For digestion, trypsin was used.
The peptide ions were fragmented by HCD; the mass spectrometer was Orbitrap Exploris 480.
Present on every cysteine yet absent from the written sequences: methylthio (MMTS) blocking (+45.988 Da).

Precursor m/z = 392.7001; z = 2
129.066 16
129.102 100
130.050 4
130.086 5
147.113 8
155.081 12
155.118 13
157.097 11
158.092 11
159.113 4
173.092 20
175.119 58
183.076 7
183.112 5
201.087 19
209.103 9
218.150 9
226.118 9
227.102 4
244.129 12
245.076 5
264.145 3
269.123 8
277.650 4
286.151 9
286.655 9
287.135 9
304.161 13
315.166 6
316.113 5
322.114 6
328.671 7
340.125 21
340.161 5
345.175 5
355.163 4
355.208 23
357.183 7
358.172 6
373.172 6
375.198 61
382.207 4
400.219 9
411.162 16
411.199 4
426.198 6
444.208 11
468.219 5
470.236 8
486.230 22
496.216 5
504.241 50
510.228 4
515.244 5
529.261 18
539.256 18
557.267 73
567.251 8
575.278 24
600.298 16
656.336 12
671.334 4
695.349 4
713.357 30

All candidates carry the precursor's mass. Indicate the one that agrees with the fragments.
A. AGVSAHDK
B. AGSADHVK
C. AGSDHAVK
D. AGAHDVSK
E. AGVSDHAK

AGVSDHAK, listed as E. The b and y ion matches total 9 for A, 7 for B, 6 for C, 6 for D and 12 for E.

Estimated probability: 99%
Peak identities:
- 129.066: b2
- 129.102: y1-H2O
- 130.086: y1-NH3
- 147.113: y1
- 218.150: y2
- 226.118: int GVS-H2O
- 244.129: int GVS
- 315.166: b4
- 322.114: int SDH-H2O
- 328.671: y6++
- 340.125: int SDH
- 355.208: y3
- 357.183: y7++
- 411.162: int SDHA
- 470.236: y4
- 539.256: y5-H2O
- 557.267: y5
- 567.251: b6
- 656.336: y6
- 695.349: y7-H2O
- 713.357: y7